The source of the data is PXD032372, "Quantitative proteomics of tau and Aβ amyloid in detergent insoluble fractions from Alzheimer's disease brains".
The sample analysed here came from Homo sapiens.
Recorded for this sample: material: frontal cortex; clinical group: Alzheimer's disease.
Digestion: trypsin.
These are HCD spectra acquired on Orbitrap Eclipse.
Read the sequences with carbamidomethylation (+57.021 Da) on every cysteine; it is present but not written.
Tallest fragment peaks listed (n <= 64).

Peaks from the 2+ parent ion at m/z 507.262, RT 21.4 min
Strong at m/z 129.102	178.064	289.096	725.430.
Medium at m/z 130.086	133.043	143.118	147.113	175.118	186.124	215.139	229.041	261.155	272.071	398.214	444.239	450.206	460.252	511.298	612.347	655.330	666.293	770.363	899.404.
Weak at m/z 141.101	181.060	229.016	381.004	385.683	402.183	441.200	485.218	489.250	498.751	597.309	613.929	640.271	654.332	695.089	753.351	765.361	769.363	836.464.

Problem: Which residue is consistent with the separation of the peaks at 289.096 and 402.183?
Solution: Gap: 113.087 | Match: leucine or isoleucine (L/I) | Residue mass: 113.084

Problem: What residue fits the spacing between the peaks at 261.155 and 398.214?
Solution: Observed 137.059, residue mass 137.059, matched to histidine (H).

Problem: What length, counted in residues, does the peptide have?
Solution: 8 residues long.

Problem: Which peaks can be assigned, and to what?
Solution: 147.113 (y1 +K), 261.155 (y2 +N), 398.214 (y3 +H), 511.298 (y4 +L), 612.347 (y5 +T), 725.430 (y6 +I), 289.096 (b2 +CQ), 402.183 (b3 +I), 129.102 (y1-H2O), 130.086 (y1-NH3), 836.464 (y7-NH3), 272.071 (b2-NH3), 485.218 (b4-H2O), 133.043 (a1), 498.751 (p-NH3^2), 215.139 (int. IT)

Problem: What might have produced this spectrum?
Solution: CQITLHNK, 0.99

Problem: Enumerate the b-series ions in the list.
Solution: b2 and b3.